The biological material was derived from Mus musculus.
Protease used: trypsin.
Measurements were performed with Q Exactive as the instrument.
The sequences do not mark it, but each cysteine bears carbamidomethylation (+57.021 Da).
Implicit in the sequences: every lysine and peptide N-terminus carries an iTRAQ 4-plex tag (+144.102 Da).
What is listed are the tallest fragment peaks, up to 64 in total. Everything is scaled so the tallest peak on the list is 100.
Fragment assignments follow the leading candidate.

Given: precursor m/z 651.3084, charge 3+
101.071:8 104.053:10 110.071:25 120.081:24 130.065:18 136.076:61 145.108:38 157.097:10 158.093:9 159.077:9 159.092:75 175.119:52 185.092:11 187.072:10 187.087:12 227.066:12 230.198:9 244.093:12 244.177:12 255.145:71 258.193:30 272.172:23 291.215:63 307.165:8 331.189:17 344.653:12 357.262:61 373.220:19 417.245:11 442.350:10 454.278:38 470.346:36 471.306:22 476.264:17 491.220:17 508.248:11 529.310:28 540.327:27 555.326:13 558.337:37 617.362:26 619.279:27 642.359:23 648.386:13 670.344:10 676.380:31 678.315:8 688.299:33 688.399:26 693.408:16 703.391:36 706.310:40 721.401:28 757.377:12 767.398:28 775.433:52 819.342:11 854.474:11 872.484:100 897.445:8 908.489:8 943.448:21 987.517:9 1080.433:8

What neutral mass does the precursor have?
1950.903 Da = 3 × (m/z − 1.00728).

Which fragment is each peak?
101.071 [imm Q], 104.053 [imm M], 145.108 [intact tag], 158.093 [y1-17], 159.092 [imm W], 175.119 [y1], 331.189 [b1], 417.245 [y3], 491.220 [b2], 617.362 [y5], 619.279 [b3], 678.315 [a4], 688.299 [b4-18], 688.399 [y6], 706.310 [b4], 775.433 [y7], 819.342 [b5-18], 854.474 [y8-18], 872.484 [y8], 987.517 [y9], 1080.433 [b7]

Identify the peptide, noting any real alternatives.
* WCQSMQDPSASLLER, 99%

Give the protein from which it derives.
Peroxisomal carnitine O-octanoyltransferase (Crot, Q9DC50), residues 465 to 479.

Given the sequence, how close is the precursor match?
Error -0.8 ppm vs. calculated m/z 651.3089.

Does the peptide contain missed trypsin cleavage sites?
None were missed.

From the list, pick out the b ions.
b1, b2, b3, b4 and b7.